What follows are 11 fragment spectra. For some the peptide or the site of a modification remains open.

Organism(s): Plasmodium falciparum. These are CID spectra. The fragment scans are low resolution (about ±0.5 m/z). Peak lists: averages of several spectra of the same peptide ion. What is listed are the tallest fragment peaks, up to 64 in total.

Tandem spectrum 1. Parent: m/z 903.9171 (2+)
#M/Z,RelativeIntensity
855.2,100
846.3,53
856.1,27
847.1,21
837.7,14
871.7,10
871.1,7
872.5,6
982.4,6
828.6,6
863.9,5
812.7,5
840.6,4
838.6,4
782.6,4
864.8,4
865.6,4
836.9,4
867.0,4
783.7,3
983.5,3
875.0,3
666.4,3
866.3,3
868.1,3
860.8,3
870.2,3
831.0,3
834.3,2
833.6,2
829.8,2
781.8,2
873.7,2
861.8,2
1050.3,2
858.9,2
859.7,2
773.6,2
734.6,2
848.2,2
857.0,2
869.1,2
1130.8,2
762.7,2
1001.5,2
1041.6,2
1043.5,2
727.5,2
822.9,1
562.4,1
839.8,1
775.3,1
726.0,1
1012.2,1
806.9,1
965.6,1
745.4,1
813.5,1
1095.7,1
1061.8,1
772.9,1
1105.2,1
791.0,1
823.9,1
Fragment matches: y5 666.4, y8 982.4, b10-H3PO4 1043.5, prec-H3PO4^2 855.2, y8 isotope 983.5
Proposed peptide: IKDTS[Phospho]SISNDYNNKK
Match confidence: doubtful
Also possible: IKDTSS[Phospho]ISNDYNNKK, doubtful; IKDT[Phospho]SSISNDYNNKK, doubtful
These differ only in where the modification sits.

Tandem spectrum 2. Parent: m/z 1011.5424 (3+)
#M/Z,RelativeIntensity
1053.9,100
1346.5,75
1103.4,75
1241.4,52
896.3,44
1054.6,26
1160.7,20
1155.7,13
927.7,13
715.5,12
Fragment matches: y16^2 896.3, y19^2 1053.9, y20^2 1103.4, y22^2 1241.4, y24^2 1346.5, b6 715.5, b8 927.7, b10 1155.7
Proposed peptide: LVEPIYLVDISC[Carbamidomethyl]PQDVVSGVYGVLNKR
Match confidence: fairly confident
Share of listed intensity explained: 89%

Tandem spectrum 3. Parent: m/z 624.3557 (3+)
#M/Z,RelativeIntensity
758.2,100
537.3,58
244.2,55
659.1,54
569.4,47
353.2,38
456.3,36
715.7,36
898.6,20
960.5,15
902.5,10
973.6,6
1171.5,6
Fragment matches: y2 244.2, y4 456.3, y5 569.4, y8 898.6, y12^2 659.1, y13^2 715.7, b8 902.5, b9 973.6, b14^2 758.2, b3-H2O 353.2, b5-H2O 537.3, b11-H2O 1171.5
Proposed peptide: EQLAIAEFAESLLVIPK
Match confidence: fairly confident
Share of listed intensity explained: 97%

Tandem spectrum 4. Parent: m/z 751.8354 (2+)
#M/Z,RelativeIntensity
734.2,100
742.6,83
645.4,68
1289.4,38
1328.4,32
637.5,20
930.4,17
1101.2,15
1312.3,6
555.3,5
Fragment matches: y10 1289.4, y10^2 645.4, b9 1101.2, b11 1328.4, prec-H2O^2 742.6
Proposed peptide: NVNIYNS[Phospho]SENIR
Match confidence: tentative
Also possible: NVNIYNSS[Phospho]ENIR, doubtful; NVNIY[Phospho]NSSENIR, doubtful
These differ only in where the modification sits.

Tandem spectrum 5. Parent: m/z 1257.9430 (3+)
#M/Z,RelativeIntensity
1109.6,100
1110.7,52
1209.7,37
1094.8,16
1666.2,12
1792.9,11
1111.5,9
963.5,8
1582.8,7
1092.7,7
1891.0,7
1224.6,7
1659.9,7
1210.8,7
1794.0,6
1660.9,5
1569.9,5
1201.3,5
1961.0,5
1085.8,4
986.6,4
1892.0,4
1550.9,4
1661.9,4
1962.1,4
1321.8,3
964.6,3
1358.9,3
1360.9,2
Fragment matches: y9 1109.6, y11 1321.8, y28^2 1666.2, y32^3 1224.6, b10 986.6, b13 1358.9, b15 1659.9, b18 1961.0, b28^2 1569.9, b32^3 1209.7, y9-NH3 1092.7, y26-H2O^2 1550.9, y9 isotope 1110.7, b15 isotope 1660.9, b18 isotope 1962.1
Proposed peptide: TGGILIVDGC[Carbamidomethyl]PFKWDEGDFDNNLVPHQLENMIK
Match confidence: fairly confident
Share of listed intensity explained: 73%
Protein match: Purine nucleoside phosphorylase (PNP, Q8I3X4)
Taxon: Plasmodium falciparum

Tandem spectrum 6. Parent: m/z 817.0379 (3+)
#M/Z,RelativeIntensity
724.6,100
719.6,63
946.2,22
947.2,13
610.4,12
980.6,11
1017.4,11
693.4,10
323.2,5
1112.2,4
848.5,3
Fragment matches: y5 610.4, y16^2 946.2, b12^2 or y6-H2O 693.4
Proposed peptide: NNQSDVQNDKELS[Phospho]EGTLNVHK
Match confidence: doubtful
Also possible: NNQSDVQNDKELSEGT[Phospho]LNVHK, doubtful; NNQS[Phospho]DVQNDKELSEGTLNVHK, doubtful
These differ only in where the modification sits.

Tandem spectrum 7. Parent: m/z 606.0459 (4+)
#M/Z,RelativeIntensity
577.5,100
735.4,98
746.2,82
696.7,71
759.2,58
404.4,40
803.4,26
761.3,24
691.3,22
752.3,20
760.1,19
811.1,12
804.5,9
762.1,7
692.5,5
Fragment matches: y12^2 746.2, y18^3 735.4, b5 577.5, b7 803.4, y7-H3PO4^2 404.4, y13-H3PO4^2 761.3, y11^2 or y17^3 696.7, b13^2 or b19^3 759.2, b7 isotope 804.5
Proposed peptide: SMDKDIIQVDKDKS[Phospho]FTLTEK
Match confidence: tentative
Also possible: SMDKDIIQVDKDKSFT[Phospho]LTEK, doubtful; SMDKDIIQVDKDKSFTLT[Phospho]EK, doubtful
These differ only in where the modification sits.

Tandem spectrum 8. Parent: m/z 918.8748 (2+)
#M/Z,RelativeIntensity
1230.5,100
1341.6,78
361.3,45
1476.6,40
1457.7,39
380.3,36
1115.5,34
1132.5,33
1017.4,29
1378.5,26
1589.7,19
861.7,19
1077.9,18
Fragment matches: y3 361.3, y9 1115.5, y10 1230.5, y12 1457.7, b3 380.3, b12 1476.6, b13 1589.7, y9-H3PO4 1017.4, y10-H3PO4 1132.5, y11-NH3 1341.6, b12-H3PO4 1378.5
Proposed peptide: SYEVQDDS[Phospho]DEDILTK
Match confidence: fairly confident
Share of listed intensity explained: 93%

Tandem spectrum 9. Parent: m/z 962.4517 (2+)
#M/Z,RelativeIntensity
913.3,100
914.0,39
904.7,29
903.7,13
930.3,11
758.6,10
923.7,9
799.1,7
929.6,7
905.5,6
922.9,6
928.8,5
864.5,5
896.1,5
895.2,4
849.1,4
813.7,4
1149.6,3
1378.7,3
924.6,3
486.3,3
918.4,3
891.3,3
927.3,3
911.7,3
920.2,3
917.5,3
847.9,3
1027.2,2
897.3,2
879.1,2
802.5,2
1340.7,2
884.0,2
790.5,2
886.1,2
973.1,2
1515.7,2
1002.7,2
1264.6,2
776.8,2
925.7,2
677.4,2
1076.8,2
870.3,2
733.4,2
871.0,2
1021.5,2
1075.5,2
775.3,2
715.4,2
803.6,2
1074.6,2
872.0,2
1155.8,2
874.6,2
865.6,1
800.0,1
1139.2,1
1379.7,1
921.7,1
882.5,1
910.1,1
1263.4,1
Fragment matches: y4 486.3, y7 802.5, y8 903.7, y9 1002.7, y10 1149.6, y11 1264.6, y12 1378.7, y13 1515.7, y13^2 758.6, y15^2 879.1, b6-H3PO4 677.4, b8-H3PO4 923.7, b12-H3PO4 1340.7, prec-H3PO4^2 913.3, b8-H3PO4 isotope 924.6, y12 isotope 1379.7
Proposed peptide: S[Phospho]IQHNDFVTSTQPLTR
Match confidence: confident
Share of listed intensity explained: 45%

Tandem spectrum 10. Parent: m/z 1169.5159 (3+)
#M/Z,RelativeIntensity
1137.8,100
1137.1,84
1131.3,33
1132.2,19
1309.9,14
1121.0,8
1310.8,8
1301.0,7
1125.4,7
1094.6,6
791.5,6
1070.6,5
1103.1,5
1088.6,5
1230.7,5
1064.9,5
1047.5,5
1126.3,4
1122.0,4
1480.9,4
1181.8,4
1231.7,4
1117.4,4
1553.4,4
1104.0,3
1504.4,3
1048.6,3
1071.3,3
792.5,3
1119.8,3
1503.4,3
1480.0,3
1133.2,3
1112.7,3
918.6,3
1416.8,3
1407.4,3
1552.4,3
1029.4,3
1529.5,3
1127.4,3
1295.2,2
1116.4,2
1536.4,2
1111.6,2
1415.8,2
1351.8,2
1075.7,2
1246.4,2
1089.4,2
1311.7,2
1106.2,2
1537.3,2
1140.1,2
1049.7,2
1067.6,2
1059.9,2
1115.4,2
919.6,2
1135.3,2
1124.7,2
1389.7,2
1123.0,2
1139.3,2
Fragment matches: y9 1047.5, y22^2 1309.9, b20^2 1230.7, b21^2 1295.2, y24-H3PO4^2 1415.8, y26-H3PO4^2 1536.4, b7-H3PO4 791.5, b20-H3PO4^2 1181.8, b26-H3PO4^2 1503.4, prec-H3PO4^3 1137.1, b7-H3PO4 isotope 792.5, y9 isotope 1048.6
Proposed peptide: SLHLKET[Phospho]PKDENEEEEENLDEGENVDKEK
Match confidence: leaning
Also possible: S[Phospho]LHLKETPKDENEEEEENLDEGENVDKEK, doubtful
These differ only in where the modification sits.

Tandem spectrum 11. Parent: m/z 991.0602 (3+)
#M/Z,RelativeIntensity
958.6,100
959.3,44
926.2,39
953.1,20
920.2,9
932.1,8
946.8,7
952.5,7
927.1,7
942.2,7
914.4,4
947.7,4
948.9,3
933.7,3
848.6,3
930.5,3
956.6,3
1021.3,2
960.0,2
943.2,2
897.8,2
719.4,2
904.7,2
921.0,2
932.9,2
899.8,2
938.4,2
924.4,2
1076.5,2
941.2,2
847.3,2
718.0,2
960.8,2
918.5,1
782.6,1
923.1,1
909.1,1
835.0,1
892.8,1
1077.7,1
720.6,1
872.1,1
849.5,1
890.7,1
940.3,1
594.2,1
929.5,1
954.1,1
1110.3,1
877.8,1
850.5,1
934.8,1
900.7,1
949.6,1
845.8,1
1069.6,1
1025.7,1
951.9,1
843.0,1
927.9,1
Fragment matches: y6 719.4, y7 848.6, b7 938.4, b7-H2O 920.2, b8-H3PO4 1021.3, prec-H3PO4^3 958.6, y6 isotope 720.6, y7 isotope 849.5, b7-H2O isotope 921.0
Proposed peptide: LEEERS[Phospho]NT[Phospho]C[Carbamidomethyl]EETEQVEETSNNKR
Match confidence: leaning
Also possible: LEEERS[Phospho]NTC[Carbamidomethyl]EET[Phospho]EQVEETSNNKR, doubtful
These differ only in where the modification sits.